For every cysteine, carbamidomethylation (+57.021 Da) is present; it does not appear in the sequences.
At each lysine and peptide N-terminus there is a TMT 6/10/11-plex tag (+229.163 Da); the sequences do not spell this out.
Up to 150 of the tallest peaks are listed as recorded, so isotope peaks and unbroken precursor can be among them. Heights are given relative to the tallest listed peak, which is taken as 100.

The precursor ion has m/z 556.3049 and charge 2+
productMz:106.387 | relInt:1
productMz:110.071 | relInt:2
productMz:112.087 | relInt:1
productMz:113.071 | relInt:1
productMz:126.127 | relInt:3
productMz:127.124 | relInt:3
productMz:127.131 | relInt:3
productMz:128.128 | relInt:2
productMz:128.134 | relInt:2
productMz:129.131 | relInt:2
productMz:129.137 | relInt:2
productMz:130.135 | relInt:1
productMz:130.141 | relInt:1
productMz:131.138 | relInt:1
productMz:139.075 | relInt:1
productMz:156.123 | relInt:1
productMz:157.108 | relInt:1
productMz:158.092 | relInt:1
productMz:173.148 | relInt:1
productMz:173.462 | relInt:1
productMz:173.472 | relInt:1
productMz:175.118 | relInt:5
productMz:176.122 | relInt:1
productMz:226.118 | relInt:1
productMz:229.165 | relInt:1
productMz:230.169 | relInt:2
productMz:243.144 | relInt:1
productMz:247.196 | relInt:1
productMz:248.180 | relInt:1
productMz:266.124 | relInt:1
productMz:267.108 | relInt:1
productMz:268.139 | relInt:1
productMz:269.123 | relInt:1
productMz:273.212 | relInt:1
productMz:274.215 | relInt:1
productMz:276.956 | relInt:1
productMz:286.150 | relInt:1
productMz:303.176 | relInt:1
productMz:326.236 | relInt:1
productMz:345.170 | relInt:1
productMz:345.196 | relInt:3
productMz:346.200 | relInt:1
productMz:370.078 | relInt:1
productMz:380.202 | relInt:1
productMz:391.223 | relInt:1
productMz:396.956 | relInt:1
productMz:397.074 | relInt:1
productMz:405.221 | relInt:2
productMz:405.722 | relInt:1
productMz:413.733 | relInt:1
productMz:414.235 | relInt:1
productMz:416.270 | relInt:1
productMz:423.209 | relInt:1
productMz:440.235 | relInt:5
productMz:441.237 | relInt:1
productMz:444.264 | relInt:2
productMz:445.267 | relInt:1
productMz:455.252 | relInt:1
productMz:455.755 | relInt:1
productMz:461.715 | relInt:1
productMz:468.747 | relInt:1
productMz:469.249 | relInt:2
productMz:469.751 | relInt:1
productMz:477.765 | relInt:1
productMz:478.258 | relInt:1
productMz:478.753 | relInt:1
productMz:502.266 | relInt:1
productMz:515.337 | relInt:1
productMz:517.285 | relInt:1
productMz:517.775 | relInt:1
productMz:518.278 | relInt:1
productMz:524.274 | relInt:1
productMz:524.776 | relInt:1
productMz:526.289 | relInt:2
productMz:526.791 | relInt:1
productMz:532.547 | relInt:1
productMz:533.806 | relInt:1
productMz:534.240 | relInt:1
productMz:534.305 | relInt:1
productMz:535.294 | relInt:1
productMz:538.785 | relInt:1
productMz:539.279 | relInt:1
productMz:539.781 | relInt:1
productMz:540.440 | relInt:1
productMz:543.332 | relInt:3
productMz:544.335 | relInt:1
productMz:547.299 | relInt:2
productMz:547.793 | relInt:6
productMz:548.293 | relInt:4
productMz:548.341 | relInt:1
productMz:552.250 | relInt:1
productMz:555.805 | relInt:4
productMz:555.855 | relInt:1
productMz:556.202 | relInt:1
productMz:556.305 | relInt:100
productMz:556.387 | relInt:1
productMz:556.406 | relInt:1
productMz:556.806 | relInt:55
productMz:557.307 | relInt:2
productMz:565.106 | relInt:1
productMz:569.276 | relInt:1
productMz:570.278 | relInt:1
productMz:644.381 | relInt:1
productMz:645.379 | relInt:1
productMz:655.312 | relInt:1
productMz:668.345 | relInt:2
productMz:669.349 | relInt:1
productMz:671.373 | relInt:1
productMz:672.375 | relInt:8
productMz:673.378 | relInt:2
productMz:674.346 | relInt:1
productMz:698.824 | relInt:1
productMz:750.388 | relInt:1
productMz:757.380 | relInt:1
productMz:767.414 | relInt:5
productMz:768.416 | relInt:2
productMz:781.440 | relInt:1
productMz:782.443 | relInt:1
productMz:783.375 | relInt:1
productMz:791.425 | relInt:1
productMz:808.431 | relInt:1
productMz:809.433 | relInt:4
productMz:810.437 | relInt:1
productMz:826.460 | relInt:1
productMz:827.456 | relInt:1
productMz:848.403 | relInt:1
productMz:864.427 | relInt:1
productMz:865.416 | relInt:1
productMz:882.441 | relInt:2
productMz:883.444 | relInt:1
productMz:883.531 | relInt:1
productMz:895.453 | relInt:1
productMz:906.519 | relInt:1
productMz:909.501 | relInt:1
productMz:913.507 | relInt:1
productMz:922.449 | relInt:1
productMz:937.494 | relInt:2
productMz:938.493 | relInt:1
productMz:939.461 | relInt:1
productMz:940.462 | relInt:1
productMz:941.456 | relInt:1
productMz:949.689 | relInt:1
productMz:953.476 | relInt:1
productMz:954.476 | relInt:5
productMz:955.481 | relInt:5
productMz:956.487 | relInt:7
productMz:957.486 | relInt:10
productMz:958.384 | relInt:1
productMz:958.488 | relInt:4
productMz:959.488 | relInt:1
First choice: DVVEHQR [0.99]
Mods: only the fixed ones; Elemental formula: C44[13C]4H79N14[15N]O15; Calculated monoisotopic mass: 1110.5985 Da; Precursor error: -2.9 ppm; Matched intensity: 79%; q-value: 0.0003; Protein's organism: Chaetomium thermophilum; Order taken from the database: none
Fragment ions: 110.071 (immonium H), 112.087 (immonium R-NH3), 126.127 (reporter), 127.124 (reporter), 127.131 (reporter), 128.128 (reporter), 128.134 (reporter), 129.131 (reporter), 129.137 (reporter), 130.135 (reporter), 130.141 (reporter), 131.138 (reporter), 157.108 (y1-H2O), 158.092 (y1-NH3), 175.118 (y1), 176.122 (y1 M+1), 230.169 (intact tag), 266.124 (int(HQ)), 267.108 (int(EH)), 286.150 (y2-NH3), 303.176 (y2), 345.196 (b1), 346.200 (b1 M+1), 405.221 (b5²⁺), 405.722 (b5²⁺ M+1), 416.270 (a2), 423.209 (y3-NH3), 440.235 (y3), 441.237 (y3 M+1), 444.264 (b2), 445.267 (b2 M+1), 469.249 (b6²⁺), 469.751 (b6²⁺ M+1), 515.337 (a3), 543.332 (b3), 544.335 (b3 M+1), 547.299 (precursor-H2O²⁺), 547.793 (precursor-NH3²⁺), 548.293 (precursor-NH3²⁺ M+1), 552.250 (y4-NH3), 556.305 (precursor²⁺), 556.806 (precursor²⁺ M+1), 557.307 (precursor²⁺ M+2), 569.276 (y4), 570.278 (y4 M+1), 644.381 (a4), 668.345 (y5), 669.349 (y5 M+1), 672.375 (b4), 673.378 (b4 M+1), 750.388 (y6-NH3), 767.414 (y6), 768.416 (y6 M+1), 781.440 (a5), 782.443 (a5 M+1), 791.425 (b5-H2O), 809.433 (b5), 810.437 (b5 M+1), 909.501 (a6), 937.494 (b6), 938.493 (b6 M+1)

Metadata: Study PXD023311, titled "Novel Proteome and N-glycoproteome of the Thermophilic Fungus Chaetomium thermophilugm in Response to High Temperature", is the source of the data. The sample originates from Thermochaetoides thermophila. Recorded for this sample: strain: CGMCC 3.17990; material: mycelium; medium: CCM medium; time: 3 days growth; temperature: 30, 50 and 55 °C mixed in one TMT set; fraction: 1. Digested with trypsin. For these measurements the instrument was Q Exactive Plus and fragmentation was done by HCD.